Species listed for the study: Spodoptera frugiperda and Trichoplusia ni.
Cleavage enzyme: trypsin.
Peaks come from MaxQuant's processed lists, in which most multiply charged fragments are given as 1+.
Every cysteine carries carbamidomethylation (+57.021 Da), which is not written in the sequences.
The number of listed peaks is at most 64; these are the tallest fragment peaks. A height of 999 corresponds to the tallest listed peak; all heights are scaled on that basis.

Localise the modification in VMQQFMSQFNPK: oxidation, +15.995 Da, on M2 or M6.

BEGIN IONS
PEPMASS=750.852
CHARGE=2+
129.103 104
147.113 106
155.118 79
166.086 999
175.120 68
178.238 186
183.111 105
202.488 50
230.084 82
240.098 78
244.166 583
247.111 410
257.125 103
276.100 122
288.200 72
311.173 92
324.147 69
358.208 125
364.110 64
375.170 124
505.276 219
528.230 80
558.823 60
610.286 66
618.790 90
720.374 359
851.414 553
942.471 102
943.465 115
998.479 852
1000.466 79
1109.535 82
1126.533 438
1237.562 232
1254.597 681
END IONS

A fit to y7 at 851.414, y8 at 998.479 and y10 at 1254.597 is obtained with M2 and not with M6. The site of modification is M2; the peptide is VM(ox)QQFMSQFNPK.

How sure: near certain, 99%
Peak identities:
129.103 → y1-H2O
147.113 → y1
183.111 → b2-CH4SO
244.166 → y2
247.111 → b2
257.125 → internal QQ
276.100 → internal M(ox)Q
311.173 → b3-CH4SO
358.208 → y3
375.170 → b3
505.276 → y4
618.790 → y10-H2O++
720.374 → y6
851.414 → y7
998.479 → y8
1126.533 → y9
1237.562 → y10-NH3
1254.597 → y10